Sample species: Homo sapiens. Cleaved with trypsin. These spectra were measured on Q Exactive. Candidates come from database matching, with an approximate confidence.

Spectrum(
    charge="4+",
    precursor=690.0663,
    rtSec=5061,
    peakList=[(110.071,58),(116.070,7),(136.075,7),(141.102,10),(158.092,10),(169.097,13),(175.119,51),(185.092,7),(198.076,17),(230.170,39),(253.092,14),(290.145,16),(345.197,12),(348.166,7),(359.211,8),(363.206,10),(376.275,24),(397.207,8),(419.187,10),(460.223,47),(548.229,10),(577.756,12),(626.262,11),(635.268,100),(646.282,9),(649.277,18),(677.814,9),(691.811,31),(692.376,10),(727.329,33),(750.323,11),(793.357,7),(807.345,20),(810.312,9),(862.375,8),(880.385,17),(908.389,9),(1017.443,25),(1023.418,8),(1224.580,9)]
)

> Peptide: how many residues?
23 residues long.

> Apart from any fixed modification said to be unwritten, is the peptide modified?
Yes. Mods: a TMT 6/10/11-plex tag on the N-terminus and deamidation on N2.

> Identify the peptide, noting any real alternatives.
[TMT6plex]-DN[Deamidated]GEFSHHDLAPALDTGTTEEDR
Estimated probability: 99%

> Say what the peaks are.
110.071 [H immonium]; 141.102 [int. AP-CO]; 158.092 [y1-NH3]; 169.097 [int. AP]; 175.119 [y1]; 230.170 [whole tag]; 253.092 [int. HD]; 290.145 [y2]; 345.197 [b1]; 397.207 [int. DLAP]; 419.187 [y3]; 460.223 [b2]; 548.229 [y4]; 577.756 [b8++]; 626.262 [b9-H2O++]; 635.268 [b9++]; 646.282 [b4]; 649.277 [y5]; 691.811 [b10++]; 727.329 [b11++]; 750.323 [y6]; 793.357 [b5]; 807.345 [y7]; 862.375 [b6-H2O]; 880.385 [b6]; 908.389 [y8]; 1017.443 [b7]; 1023.418 [y9]